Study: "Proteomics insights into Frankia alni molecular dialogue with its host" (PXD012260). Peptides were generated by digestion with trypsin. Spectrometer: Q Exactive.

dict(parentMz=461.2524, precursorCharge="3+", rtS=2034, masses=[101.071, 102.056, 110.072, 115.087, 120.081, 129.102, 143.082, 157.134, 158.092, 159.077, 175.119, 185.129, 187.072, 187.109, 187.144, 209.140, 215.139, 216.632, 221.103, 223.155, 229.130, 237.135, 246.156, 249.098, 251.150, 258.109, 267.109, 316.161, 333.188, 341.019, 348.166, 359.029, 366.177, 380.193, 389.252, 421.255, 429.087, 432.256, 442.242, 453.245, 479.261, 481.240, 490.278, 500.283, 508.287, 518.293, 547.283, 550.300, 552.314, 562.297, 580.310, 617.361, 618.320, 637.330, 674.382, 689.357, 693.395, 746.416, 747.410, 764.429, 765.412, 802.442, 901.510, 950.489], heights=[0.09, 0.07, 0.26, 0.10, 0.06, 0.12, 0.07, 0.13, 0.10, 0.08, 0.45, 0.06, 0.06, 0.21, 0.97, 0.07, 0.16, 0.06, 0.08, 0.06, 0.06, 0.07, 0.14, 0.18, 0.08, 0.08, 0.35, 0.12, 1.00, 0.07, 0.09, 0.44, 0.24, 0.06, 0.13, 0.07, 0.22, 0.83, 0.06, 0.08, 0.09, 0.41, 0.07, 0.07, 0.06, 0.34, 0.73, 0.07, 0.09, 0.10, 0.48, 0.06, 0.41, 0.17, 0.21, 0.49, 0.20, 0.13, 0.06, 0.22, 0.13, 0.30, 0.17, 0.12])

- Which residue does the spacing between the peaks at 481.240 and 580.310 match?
  Difference 99.070, in line with valine (V) (residue mass 99.068).

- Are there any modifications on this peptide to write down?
  None to report.

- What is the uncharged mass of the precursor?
  Multiplying (m/z − 1.00728) by 3 gives a neutral mass of 1380.735 Da.

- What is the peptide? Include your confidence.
  TIEHVLAADVSAR (very strong, 99%)

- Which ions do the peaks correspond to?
  175.119 → y1
246.156 → y2
333.188 → y3
432.256 → y4
216.632 → y4++
547.283 → y5
618.320 → y6
689.357 → y7
802.442 → y8
901.510 → y9
215.139 → b2
481.240 → b4
580.310 → b5
693.395 → b6
764.429 → b7
950.489 → b9
158.092 → y1-NH3
229.130 → y2-NH3
316.161 → y3-NH3
562.297 → b5-H2O
746.416 → b7-H2O
187.144 → a2
453.245 → a4
552.314 → a5
115.087 → int. AA-CO
143.082 → int. AA
157.134 → int. LA-CO
159.077 → int. SA
185.129 → int. LA
187.072 → int. AD
187.109 → int. VS
209.140 → int. HV-CO
237.135 → int. HV
249.098 → int. EH-H2O
258.109 → int. AAD
267.109 → int. EH
348.166 → int. EHV-H2O
366.177 → int. EHV
380.193 → int. IEH
421.255 → int. HVLA
479.261 → int. IEHV
102.056 → imm E
110.072 → imm H